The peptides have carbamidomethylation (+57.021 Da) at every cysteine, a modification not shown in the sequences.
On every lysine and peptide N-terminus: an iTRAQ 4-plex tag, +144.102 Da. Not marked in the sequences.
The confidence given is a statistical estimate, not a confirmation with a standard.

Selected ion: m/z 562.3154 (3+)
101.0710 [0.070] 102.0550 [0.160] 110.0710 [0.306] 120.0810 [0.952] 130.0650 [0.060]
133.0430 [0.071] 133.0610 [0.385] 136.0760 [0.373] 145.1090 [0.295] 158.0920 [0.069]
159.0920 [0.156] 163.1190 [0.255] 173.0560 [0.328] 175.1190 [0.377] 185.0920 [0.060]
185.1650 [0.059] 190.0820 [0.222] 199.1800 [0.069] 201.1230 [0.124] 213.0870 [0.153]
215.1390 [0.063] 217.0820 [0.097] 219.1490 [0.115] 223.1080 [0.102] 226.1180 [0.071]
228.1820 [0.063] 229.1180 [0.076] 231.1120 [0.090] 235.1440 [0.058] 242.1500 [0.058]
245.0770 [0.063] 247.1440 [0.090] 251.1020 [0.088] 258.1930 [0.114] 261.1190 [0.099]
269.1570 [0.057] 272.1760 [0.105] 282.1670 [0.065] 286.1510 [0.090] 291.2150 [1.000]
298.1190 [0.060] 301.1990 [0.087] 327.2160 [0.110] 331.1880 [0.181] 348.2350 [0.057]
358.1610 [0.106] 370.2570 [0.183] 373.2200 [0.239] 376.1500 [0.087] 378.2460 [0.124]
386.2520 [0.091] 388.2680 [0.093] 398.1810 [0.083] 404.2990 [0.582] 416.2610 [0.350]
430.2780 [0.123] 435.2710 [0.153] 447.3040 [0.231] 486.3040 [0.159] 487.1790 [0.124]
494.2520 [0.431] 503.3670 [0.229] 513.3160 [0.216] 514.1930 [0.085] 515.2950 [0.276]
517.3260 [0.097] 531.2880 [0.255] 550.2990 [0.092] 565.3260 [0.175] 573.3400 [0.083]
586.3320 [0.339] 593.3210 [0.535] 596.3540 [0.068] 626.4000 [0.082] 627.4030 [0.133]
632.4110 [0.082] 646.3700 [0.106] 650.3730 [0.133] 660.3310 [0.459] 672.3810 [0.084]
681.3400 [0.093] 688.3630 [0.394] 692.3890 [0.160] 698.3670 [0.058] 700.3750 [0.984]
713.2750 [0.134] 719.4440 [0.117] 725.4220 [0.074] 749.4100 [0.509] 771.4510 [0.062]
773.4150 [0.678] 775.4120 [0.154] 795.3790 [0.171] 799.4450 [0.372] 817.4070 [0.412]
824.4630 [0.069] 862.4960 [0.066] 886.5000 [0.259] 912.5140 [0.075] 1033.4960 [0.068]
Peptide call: LQEANVLLEDIQR
Est. probability: 0.99
Other possibilities: none close
Modifications: only the fixed ones
Chemical formula: C70[13C]3H125N20[15N]O24
Theoretical neutral mass: 1683.9277 Da
Share of listed intensity explained: 29%
Cleavages seen: 11 of 12
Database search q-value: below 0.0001
Protein's organism: Mus musculus
Precursor neutral mass: 1683.924 Da
Residues whose order the peaks leave open: I11-Q12
Fragment assignments:
700.38: b5
773.42: y6
660.33: y5
175.12: y1
799.45: b6
416.26: y3
586.33: b4
145.11: tag ion
515.30: b3
886.50: y7
531.29: y4
102.06: immonium E
258.19: b1
358.16: internal LED
386.25: b2
286.15: y2-17
672.38: a5
101.07: immonium Q
158.09: y1-17
771.45: a6

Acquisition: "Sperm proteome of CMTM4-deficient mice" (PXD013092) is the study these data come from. The sample derives from Mus musculus. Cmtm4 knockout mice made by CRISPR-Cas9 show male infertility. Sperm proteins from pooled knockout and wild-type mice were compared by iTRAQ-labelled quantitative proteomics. Experimental condition: material: sperm; itraq mix: Cmtm4 knockout and wild type. Proteins were proteolysed with trypsin. Measured on Q Exactive.